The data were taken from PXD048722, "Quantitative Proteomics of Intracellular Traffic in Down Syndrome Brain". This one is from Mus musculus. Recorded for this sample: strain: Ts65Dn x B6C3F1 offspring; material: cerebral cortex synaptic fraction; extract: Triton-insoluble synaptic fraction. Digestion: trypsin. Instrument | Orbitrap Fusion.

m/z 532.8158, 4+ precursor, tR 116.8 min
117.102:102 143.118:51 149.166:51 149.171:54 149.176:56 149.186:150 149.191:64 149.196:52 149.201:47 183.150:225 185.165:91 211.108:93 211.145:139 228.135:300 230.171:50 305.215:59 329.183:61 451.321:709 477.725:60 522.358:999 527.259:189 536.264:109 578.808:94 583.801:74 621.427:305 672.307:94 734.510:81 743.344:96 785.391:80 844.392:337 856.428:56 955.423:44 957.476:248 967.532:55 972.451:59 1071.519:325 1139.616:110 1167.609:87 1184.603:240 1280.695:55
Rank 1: VQTASGQRQDLPILVAK(+304.21)
Reliability: near certain, 99%
Monoisotopic mass: 2127.2336 Da
Mass error: +0.2 ppm
Matched intensity: 64%
Bonds covered: 8 of 16
Organism: Mus musculus
Residues the ladder does not order: V1-Q2, A4-D10, P12-I13
Annotation:
117.102 102 n/a
143.118 51 n/a
149.166 51 n/a
149.171 54 n/a
149.176 56 n/a
149.186 150 n/a
149.191 64 n/a
149.196 52 n/a
149.201 47 n/a
183.150 225 internal LP-CO
185.165 91 n/a
211.108 93 b2-NH3
211.145 139 internal LP
228.135 300 b2
230.171 50 n/a
305.215 59 tag ion
329.183 61 b3
451.321 709 y1
477.725 60 n/a
522.358 999 y2
527.259 189 b10-H2O^2+
536.264 109 b10^2+
578.808 94 n/a
583.801 74 b11-H2O^2+
621.427 305 y3
672.307 94 n/a
734.510 81 y4
743.344 96 n/a
785.391 80 n/a
844.392 337 n/a
856.428 56 n/a
955.423 44 n/a
957.476 248 n/a
967.532 55 n/a
972.451 59 n/a
1071.519 325 b10
1139.616 110 n/a
1167.609 87 n/a
1184.603 240 b11
1280.695 55 n/a